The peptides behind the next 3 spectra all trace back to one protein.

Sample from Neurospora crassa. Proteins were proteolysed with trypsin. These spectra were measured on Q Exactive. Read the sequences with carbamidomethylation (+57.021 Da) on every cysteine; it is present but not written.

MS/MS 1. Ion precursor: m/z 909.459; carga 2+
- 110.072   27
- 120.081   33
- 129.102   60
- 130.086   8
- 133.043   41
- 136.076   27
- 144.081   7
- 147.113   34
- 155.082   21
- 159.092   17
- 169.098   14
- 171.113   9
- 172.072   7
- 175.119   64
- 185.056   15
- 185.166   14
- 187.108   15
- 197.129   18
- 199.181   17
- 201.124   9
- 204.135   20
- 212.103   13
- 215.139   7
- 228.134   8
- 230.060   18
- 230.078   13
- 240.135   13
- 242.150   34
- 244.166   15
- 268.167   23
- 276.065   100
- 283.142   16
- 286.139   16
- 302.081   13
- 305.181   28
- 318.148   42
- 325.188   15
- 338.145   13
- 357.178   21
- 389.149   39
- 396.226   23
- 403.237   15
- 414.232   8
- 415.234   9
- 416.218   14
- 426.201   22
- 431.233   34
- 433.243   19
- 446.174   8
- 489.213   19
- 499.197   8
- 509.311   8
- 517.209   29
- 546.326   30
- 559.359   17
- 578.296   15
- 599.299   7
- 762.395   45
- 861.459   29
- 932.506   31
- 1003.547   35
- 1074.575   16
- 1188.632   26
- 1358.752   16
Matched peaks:
y1 +K	147.113
y2 +G	204.135
y3 +T	305.181
y4 +Q	433.243
y5 +L	546.326
y7 +SE	762.395
y8 +V	861.459
y9 +A	932.506
y10 +A	1003.547
y11 +A	1074.575
y12 +N	1188.632
b2 +CD	276.065
b3 +L	389.149
b4 +G	446.174
b5 +A	517.209
y1-H2O	129.102
y1-NH3	130.086
y2-NH3	187.108
y4-H2O	415.234
y4-NH3	416.218
b5-H2O	499.197
a1	133.043
a5	489.213
internal LG	171.113
internal LN	228.134
internal LQ	242.150
internal DLG	286.139
internal DLGA	357.178
Leading candidate: CDLGALNAAAVSELQTGK [very strong, 99%]

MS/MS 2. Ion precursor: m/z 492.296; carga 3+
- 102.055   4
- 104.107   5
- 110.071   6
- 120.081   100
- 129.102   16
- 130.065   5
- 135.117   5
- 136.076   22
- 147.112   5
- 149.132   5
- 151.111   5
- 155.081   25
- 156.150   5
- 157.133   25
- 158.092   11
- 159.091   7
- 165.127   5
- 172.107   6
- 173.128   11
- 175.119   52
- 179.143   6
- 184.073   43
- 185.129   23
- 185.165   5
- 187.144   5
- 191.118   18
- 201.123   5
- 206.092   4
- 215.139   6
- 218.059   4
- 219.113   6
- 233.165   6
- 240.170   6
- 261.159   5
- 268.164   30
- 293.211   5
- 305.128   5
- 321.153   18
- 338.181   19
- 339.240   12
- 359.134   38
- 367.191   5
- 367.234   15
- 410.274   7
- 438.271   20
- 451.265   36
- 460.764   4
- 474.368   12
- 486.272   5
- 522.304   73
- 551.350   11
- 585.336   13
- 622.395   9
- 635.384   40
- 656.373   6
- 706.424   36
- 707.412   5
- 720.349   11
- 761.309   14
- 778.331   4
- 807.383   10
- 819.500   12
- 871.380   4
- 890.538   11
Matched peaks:
y1 +R	175.119
y2 +Y	338.181
y3 +L	451.265
y4 +A	522.304
y5 +I	635.384
y6 +A	706.424
y7 +L	819.500
y8 +A	890.538
b2 +FA	219.113
b5 +PGL	486.272
b6 +V	585.336
b7 +A	656.373
y1-NH3	158.092
y2-NH3	321.153
a2	191.118
internal PG	155.081
internal AL-CO	157.133
internal AL	185.129
internal PGL	268.164
internal PGLV	367.234
internal PGLVA	438.271
internal PGLVAL	551.350
imm. F	120.081
imm. Y	136.076
Leading candidate: FAPGLVALAIALYR [very strong, 99%]

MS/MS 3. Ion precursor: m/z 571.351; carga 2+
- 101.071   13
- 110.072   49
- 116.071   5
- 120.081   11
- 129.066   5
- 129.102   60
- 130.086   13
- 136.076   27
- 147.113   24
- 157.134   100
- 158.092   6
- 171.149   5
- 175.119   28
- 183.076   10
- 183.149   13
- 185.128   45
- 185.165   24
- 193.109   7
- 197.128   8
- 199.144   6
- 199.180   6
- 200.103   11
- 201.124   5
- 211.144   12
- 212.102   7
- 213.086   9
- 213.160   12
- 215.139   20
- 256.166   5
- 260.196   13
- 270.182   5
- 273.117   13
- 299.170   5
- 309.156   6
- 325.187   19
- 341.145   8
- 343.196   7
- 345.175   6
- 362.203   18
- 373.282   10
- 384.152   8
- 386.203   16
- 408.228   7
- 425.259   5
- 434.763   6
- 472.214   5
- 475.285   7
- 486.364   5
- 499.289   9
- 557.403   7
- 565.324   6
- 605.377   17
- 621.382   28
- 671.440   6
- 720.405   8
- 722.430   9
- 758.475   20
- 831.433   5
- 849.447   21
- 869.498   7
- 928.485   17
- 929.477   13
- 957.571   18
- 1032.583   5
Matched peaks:
y1 +K	147.113
y2 +L	260.196
y3 +I	373.282
y4 +L	486.364
y5 +A	557.403
y6 +N	671.440
y7 +S	758.475
y9 +AQ	957.571
b2 +AI	185.128
b3 +A	256.166
y1-H2O	129.102
y1-NH3	130.086
y8-NH3	869.498
y8-H2O^2	434.763
a2	157.134
internal SNA	273.117
internal NAL	299.170
internal SNAL	386.203
imm. Q	101.071
Leading candidate: AIAQSNALILK [very strong, 99%]

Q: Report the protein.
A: Signal recognition particle subunit SRP72 (NCU01455, A3RNH7).

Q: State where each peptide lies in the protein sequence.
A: AIAQSNALILK (266-276), CDLGALNAAAVSELQTGK (346-363), FAPGLVALAIALYR (424-437).

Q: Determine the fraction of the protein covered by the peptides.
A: They cover 6% of the protein, 43 of its 682 residues.